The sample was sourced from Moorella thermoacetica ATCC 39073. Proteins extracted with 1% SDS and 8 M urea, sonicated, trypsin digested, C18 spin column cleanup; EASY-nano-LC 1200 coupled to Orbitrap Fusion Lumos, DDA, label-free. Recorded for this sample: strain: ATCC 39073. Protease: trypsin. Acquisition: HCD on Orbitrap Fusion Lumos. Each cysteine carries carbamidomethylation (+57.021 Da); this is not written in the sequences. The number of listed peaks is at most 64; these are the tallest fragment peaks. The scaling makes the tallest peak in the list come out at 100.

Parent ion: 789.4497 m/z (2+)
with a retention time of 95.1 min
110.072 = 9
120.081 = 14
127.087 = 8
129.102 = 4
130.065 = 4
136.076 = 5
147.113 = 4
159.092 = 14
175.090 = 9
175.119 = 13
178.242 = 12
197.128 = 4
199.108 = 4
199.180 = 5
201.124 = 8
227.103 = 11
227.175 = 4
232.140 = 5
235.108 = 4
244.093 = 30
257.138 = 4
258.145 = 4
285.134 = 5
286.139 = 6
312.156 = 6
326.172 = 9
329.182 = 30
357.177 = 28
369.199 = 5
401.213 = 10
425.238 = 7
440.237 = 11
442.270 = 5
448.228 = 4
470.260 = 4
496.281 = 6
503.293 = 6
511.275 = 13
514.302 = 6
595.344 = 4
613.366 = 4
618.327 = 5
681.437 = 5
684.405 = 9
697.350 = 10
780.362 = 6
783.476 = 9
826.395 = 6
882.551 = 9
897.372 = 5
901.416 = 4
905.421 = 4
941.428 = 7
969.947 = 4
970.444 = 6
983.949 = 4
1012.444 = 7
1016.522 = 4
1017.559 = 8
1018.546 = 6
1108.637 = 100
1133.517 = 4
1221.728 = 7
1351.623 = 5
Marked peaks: y1 = 175.119, int PE-CO = 199.108, int II-CO = 199.180, int PE = 227.103, int II = 227.175, b3 = 244.093, int GDI = 286.139, int PEV = 326.172, a4 = 329.182, b4 = 357.177, y3 = 401.213, int PEVV = 425.238, a5 = 442.270, b5 = 470.260, y4-H2O = 496.281, y4 = 514.302, int PEVVAV = 595.344, y5 = 613.366, y6 = 684.405, y7 = 783.476, y8 = 882.551, y10 = 1108.637, y11 = 1221.728
Peptide call: AGDIIPEVVAVIPER
Estimated probability: 50%
Other candidates: AGDIIPEVVAVLPER [50%]